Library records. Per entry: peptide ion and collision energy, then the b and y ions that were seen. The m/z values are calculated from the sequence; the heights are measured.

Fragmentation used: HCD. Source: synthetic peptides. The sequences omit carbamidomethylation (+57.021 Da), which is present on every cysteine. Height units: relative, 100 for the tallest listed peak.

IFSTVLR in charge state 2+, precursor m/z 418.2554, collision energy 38
- 175.119 = 49 (y1+)
- 261.160 = 6 (b2+)
- 288.203 = 9 (y2+)
- 387.271 = 8 (y3+)
- 488.319 = 14 (y4+)
- 575.351 = 100 (y5+)
- 722.420 = 42 (y6+)

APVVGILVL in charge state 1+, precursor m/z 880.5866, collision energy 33
- 169.097 = 27 (b2+)
- 231.170 = 6 (y2+)
- 268.166 = 69 (b3+)
- 344.254 = 2 (y3+)
- 367.234 = 38 (b4+)
- 424.255 = 79 (b5+)
- 537.340 = 100 (b6+)
- 613.428 = 1 (y6+)
- 650.424 = 40 (b7+)
- 749.492 = 8 (b8+)

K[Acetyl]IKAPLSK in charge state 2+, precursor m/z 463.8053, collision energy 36
- 147.113 = 55 (y1+)
- 234.145 = 100 (y2+)
- 284.197 = 39 (b2+)
- 290.694 = 39 (b5++)
- 322.211 = 1 (y6++)
- 347.229 = 12 (y3+)
- 378.753 = 1 (y7++)
- 390.753 = 1 (b7++)
- 412.292 = 13 (b3+)
- 444.282 = 98 (y4+)
- 483.329 = 89 (b4+)
- 515.319 = 46 (y5+)
- 580.382 = 10 (b5+)
- 643.414 = 63 (y6+)
- 693.466 = 17 (b6+)
- 756.498 = 16 (y7+)
- 780.498 = 6 (b7+)

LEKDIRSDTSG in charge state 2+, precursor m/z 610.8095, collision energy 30
- 163.071 = 11 (y2+)
- 243.134 = 29 (b2+)
- 264.119 = 5 (y3+)
- 371.229 = 2 (b3+)
- 479.254 = 11 (b8++)
- 486.256 = 16 (b4+)
- 489.746 = 100 (y9++)
- 529.777 = 11 (b9++)
- 554.267 = 31 (y10++)
- 573.293 = 16 (b10++)
- 599.340 = 2 (b5+)
- 622.279 = 12 (y6+)
- 735.363 = 36 (y7+)
- 755.441 = 3 (b6+)
- 850.390 = 57 (y8+)
- 957.500 = 7 (b8+)
- 978.485 = 50 (y9+)
- 1058.548 = 4 (b9+)
- 1107.528 = 8 (y10+)

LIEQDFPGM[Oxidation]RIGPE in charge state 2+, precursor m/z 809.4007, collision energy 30
- 148.060 = 7 (y1+)
- 227.175 = 24 (b2+)
- 245.113 = 20 (y2+)
- 302.135 = 14 (y3+)
- 356.218 = 9 (b3+)
- 436.718 = 13 (y8++)
- 484.277 = 1 (b4+)
- 510.253 = 5 (y9++)
- 571.320 = 9 (y5+)
- 599.304 = 10 (b5+)
- 602.295 = 2 (b10++)
- 631.795 = 2 (y11++)
- 696.317 = 3 (y12++)
- 746.372 = 3 (b6+)
- 775.377 = 10 (y7+)
- 872.429 = 100 (y8+)
- 1019.498 = 26 (y9+)
- 1134.525 = 18 (y10+)
- 1203.583 = 2 (b10+)
- 1262.583 = 9 (y11+)
- 1316.667 = 3 (b11+)
- 1373.688 = 5 (b12+)
- 1391.626 = 11 (y12+)

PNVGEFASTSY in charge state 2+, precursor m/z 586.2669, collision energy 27
- 182.081 = 97 (y1+)
- 212.103 = 25 (b2+)
- 269.113 = 100 (y2+)
- 311.171 = 22 (b3+)
- 368.193 = 7 (b4+)
- 370.161 = 9 (y3+)
- 457.193 = 10 (y4+)
- 497.235 = 32 (b5+)
- 528.230 = 6 (y5+)
- 644.304 = 33 (b6+)
- 675.298 = 9 (y6+)
- 715.341 = 37 (b7+)
- 802.373 = 16 (b8+)
- 903.421 = 9 (b9+)
- 990.453 = 8 (b10+)

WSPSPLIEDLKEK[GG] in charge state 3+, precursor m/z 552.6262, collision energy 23
- 261.156 = 3 (y1+)
- 274.119 = 29 (b2+)
- 316.192 = 1 (y4++)
- 373.706 = 2 (y5++)
- 390.198 = 2 (y2+)
- 438.227 = 5 (y6++)
- 458.203 = 2 (b4+)
- 494.769 = 6 (y7++)
- 518.293 = 8 (y3+)
- 555.256 = 2 (b5+)
- 599.838 = 14 (y9++)
- 631.377 = 6 (y4+)
- 643.354 = 3 (y10++)
- 668.340 = 18 (b6+)
- 691.880 = 100 (y11++)
- 698.361 = 1 (b12++)
- 735.396 = 13 (y12++)
- 746.404 = 15 (y5+)
- 781.424 = 6 (b7+)
- 875.447 = 19 (y6+)
- 988.531 = 3 (y7+)
- 1025.494 = 2 (b9+)
- 1198.668 = 1 (y9+)

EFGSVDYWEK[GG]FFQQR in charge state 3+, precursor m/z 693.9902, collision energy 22
- 175.119 = 5 (y1+)
- 277.118 = 13 (b2+)
- 289.656 = 5 (y4++)
- 303.178 = 9 (y2+)
- 363.190 = 4 (y5++)
- 431.236 = 26 (y3+)
- 484.259 = 23 (y6++)
- 548.780 = 14 (y7++)
- 578.305 = 39 (y4+)
- 641.820 = 24 (y8++)
- 723.352 = 23 (y9++)
- 725.373 = 40 (y5+)
- 780.865 = 100 (y10++)
- 830.399 = 56 (y11++)
- 873.915 = 16 (y12++)
- 902.426 = 90 (y13++)
- 975.960 = 3 (y14++)
- 984.410 = 2 (b8+)
- 1113.452 = 2 (b9+)